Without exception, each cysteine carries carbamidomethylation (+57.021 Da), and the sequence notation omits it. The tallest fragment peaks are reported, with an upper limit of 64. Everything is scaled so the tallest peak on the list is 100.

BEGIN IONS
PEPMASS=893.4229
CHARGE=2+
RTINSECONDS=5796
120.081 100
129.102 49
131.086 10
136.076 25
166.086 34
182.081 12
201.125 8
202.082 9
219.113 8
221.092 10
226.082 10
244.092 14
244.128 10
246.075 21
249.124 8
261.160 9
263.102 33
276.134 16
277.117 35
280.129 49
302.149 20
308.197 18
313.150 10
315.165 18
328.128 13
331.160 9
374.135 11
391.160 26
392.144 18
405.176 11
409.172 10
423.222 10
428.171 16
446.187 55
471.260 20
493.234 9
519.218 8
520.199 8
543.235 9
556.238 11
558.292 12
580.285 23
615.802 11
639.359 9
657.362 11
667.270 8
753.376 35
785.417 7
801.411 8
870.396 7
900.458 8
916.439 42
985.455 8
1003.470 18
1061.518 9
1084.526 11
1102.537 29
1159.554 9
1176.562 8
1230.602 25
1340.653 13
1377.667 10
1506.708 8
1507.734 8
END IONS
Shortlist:
1) DSKDPPIYSVGAFENF 99%
Elemental formula: C82H116N18O27
Theoretical neutral mass: 1784.8257 Da
Matched intensity: 77%
Taxon: Homo sapiens
Measured neutral mass: 1784.831 Da
Fragment ions:
mz,ion
120.081,immonium F
446.187,b4
280.129,y2
916.439,b8
753.376,b7
277.117,internal FE
166.086,y1
263.102,y2-NH3
1102.537,b10
391.160,y3-H2O
136.076,immonium Y
1230.602,b12
580.285,b11++
471.260,internal PPIY
392.144,y3-NH3
1003.470,b9
308.197,internal PPI
315.165,internal SVGA
276.134,internal GAF
244.092,internal EN
1340.653,y12
558.292,internal PPIYS
657.362,internal PPIYSV
615.802,b12++
556.238,y4
405.176,internal GAFE
1084.526,b10-H2O
409.172,y3
244.128,internal KD
423.222,internal DPPI
226.082,internal EN-H2O
1377.667,b13
313.150,b3-H2O
493.234,b9-H2O++
1159.554,b11
331.160,b3
543.235,b5
1506.708,b14
985.455,b9-H2O
219.113,internal AF
249.124,internal FE-CO
667.270,y6-NH3
870.396,y8

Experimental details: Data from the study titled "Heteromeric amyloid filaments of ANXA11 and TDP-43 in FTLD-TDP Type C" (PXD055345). Sampled organism(s): Homo sapiens. Sample details: material: prefrontal cortex, sarkosyl-insoluble filament extract; clinical group: FTLD-TDP type C; extract: sarkosyl-insoluble, chymotrypsin digest; fraction: 4. Digestion enzyme: chymotrypsin. The fragmentation method was HCD, and the measurements were made on Q Exactive Plus.